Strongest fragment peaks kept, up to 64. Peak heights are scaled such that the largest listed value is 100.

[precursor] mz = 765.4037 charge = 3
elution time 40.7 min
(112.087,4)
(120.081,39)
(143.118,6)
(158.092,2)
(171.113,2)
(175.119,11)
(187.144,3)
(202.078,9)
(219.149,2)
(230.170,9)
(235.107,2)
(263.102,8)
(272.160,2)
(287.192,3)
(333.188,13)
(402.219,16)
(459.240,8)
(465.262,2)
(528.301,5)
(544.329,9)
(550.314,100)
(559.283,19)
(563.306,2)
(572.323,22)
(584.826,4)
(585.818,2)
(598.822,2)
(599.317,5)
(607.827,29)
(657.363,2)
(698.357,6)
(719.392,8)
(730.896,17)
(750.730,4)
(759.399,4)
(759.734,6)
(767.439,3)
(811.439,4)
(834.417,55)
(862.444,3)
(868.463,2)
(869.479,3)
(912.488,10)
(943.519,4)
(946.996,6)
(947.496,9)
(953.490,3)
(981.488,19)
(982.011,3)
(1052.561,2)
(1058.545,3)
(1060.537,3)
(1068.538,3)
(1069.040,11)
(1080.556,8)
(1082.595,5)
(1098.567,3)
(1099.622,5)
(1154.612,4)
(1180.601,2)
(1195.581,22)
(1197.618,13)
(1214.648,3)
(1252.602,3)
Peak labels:
y10^2	550.314
b6	834.417
imm. F	120.081
y11^2	607.827
b9	1195.581
b4	572.323
y5	559.283
b7	981.488
y13^2	730.896
b2	402.219
y11-NH3	1197.618
y3	333.188
y1	175.119
y8-NH3	912.488
a4	544.329
y17^2 M+1	947.496
whole tag	230.170
b3	459.240
internal-FD	263.102
b8	1080.556
b5	719.392
prec-NH3^3	759.734
internal-GI-CO	143.118
y6-NH3	698.357
y17^2	946.996
y10-NH3	1082.595
y10	1099.622
y11-NH3^2	599.317
y7-NH3	811.439
imm. R-NH3	112.087
prec-H2O^3	759.399
b18^2	1060.537
a7	953.490
y11	1214.648
b1	287.192
b10	1252.602
a8	1052.561
y1-NH3	158.092
b14^2	868.463
internal-GI	171.113
y11-H2O^2	598.822
internal-FD-CO	235.107
y8^2	465.262
y12^2	657.363
internal-GIT	272.160
Matches: {"[TMT6plex]-GDGIFDFVN[Deamidated]GITIRPETGR": "high, 99%"}
Mods: a TMT 6/10/11-plex tag on the N-terminus and deamidation on N9
Monoisotopic mass: 2293.1906 Da
Matched intensity: 88%
Backbone bonds with an ion: 14 of 18
Observed mass: 2293.189 Da
Residues the ladder does not order: T12-R14, P15-E16, T17-G18

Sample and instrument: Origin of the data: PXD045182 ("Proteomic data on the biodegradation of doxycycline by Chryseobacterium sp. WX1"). In terms of species, the sample is from Chryseobacterium sp. P567. Recorded for this sample: strain: WX1; material: cells; time: 24 h; medium: doxycycline degradation medium. Proteins were subjected to digestion with trypsin. Fragment spectra were generated by HCD and measured on Orbitrap Exploris 480.